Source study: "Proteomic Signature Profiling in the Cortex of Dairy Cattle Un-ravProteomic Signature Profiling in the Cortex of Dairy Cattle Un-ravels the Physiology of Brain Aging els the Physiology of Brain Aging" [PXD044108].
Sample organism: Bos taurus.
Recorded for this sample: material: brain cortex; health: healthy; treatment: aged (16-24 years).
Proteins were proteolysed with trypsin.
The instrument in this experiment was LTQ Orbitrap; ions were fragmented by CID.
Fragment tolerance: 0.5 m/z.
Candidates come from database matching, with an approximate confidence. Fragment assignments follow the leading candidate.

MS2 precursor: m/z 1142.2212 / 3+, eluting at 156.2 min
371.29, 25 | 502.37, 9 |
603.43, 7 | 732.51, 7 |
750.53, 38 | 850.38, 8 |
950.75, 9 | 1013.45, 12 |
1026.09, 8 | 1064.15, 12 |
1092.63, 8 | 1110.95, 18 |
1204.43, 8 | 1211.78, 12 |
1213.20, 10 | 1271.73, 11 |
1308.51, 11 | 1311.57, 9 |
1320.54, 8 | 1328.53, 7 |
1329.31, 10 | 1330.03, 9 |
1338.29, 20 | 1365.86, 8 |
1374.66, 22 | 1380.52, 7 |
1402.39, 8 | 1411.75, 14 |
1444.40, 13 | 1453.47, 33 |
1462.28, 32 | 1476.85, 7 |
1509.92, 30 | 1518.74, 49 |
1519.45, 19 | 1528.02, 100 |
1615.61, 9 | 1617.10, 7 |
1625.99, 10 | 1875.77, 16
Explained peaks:
- y3 +PVR, 371.29
- y4 +M, 502.37
- y5 +T, 603.43
- y6 +F, 750.53
- y8 +SI, 950.75
- y9 +C(cam), 1110.95
- y10 +T, 1211.78
- y11 +Y, 1374.66
- y16, 1875.77
- b13, 1365.86
- b20++, 1026.09
- b25++, 1338.29
- b26++ +F, 1411.75
- b27++ +T, 1462.28
- b28++ +M, 1528.02
- b30++ +PV, 1625.99
- y6-H2O, 732.51
- y9-H2O, 1092.63
- y23-H2O++, 1271.73
- y24-H2O++, 1328.53
- b25-H2O++, 1329.31
- b27-H2O++, 1453.47
- b28-H2O++, 1518.74
- b30-H2O++, 1617.10
Putative IDs:
1) STPHELSISISNVALADEGEYTC(cam)SIFTMPVR, very likely
PTMs: carbamidomethylation on C23 | Molecular formula: C148H234N38O51S2 | Monoisotopic mass: 3423.6327 Da | Precursor error: +2.7 ppm | Intensity explained: 73% | Bond coverage: 11 of 30 | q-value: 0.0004 | From protein: Cell adhesion molecule 3 (CADM3, A0A3Q1M7P7)